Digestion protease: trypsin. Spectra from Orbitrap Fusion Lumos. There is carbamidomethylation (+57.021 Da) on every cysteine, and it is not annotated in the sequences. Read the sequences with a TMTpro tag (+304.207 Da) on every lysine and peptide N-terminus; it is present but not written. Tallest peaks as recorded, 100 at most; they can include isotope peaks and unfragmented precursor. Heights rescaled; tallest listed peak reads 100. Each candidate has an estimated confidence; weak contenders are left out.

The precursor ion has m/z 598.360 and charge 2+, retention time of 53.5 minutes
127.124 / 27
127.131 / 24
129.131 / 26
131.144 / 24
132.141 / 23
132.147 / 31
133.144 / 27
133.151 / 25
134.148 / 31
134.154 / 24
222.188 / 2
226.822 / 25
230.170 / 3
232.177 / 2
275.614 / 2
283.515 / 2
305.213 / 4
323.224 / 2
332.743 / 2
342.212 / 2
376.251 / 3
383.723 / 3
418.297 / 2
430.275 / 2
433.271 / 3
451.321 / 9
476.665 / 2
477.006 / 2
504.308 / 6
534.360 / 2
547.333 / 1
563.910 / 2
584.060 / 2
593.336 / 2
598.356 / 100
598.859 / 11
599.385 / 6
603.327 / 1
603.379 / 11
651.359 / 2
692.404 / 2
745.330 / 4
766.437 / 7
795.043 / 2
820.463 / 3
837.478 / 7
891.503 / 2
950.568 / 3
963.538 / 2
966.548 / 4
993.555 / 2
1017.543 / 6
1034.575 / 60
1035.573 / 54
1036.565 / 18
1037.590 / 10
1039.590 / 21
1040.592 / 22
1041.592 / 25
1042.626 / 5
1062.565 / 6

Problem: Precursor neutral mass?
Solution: A neutral mass of 1194.705 Da follows from (m/z − 1.00728) × 2.

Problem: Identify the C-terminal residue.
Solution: Arginine, written R.

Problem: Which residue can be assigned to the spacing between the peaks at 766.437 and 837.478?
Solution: Delta = 71.041; match: alanine (A) (residue mass 71.037).

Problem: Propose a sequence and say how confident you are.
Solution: AQVYALAR
Confidence: 99%

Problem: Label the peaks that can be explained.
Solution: 127.124 (reporter), 127.131 (reporter), 129.131 (reporter), 131.144 (reporter), 132.141 (reporter), 132.147 (reporter), 133.144 (reporter), 133.151 (reporter), 134.148 (reporter), 134.154 (reporter), 305.213 (whole tag), 342.212 (y3-NH3), 376.251 (b1), 430.275 (y4), 504.308 (b2), 593.336 (y5), 598.356 (p^2+), 598.859 (p^2+ isotope), 603.379 (b3), 692.404 (y6), 766.437 (b4), 820.463 (y7), 837.478 (b5), 950.568 (b6)

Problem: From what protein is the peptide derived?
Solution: Glutamine-dependent NAD(+) synthetase (nadE, Q6MGT5), residues 433 to 440.

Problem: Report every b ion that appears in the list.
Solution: b1, b2, b3, b4, b5 and b6.